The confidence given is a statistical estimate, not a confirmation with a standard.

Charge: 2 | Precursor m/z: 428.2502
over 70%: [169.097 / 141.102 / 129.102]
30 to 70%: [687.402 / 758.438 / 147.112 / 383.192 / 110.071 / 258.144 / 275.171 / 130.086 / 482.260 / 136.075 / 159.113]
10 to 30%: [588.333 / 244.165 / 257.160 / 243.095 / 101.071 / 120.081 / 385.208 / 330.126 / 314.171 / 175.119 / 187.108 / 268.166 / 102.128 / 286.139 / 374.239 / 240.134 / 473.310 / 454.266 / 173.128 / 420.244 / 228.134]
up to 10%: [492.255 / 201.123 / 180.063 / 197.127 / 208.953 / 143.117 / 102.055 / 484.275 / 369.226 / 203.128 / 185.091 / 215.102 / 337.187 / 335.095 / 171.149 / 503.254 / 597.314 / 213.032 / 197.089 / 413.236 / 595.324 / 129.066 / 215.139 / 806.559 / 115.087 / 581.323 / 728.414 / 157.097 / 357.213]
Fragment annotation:
147.112: y1
275.171: y2
374.239: y3
473.310: y4
588.333: y5
687.402: y6
758.438: y7
169.097: b2
268.166: b3
383.192: b4
482.260: b5
581.323: b6
129.102: y1-H2O
130.086: y1-NH3
257.160: y2-H2O
258.144: y2-NH3
357.213: y3-NH3
141.102: a2
454.266: a5
187.108: internal-VD-CO
215.102: internal-VD
228.134: internal-VQ
286.139: internal-AVD
314.171: internal-VDV
385.208: internal-AVDV
413.236: internal-VDVV
101.071: imm(Q)
Ranking:
#1 PAVDVVQK (secure)
Modifications: none; Formula: C38H66N10O12; Theoretical neutral mass: 854.4862 Da; Matched intensity: 67%; Cleavages seen: 7 of 7; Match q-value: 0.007; Protein's organism: Danio rerio; Precursor neutral mass: 854.486 Da; Residues whose order the peaks leave open: none

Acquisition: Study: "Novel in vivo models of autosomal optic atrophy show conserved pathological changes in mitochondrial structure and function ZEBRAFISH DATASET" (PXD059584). The sample under study is from Danio rerio. The sample: material: larval heads. The digestion used trypsin. Instrument = Q Exactive. The peak lists were processed by MaxQuant, which moves fragments of known charge to their 1+ m/z.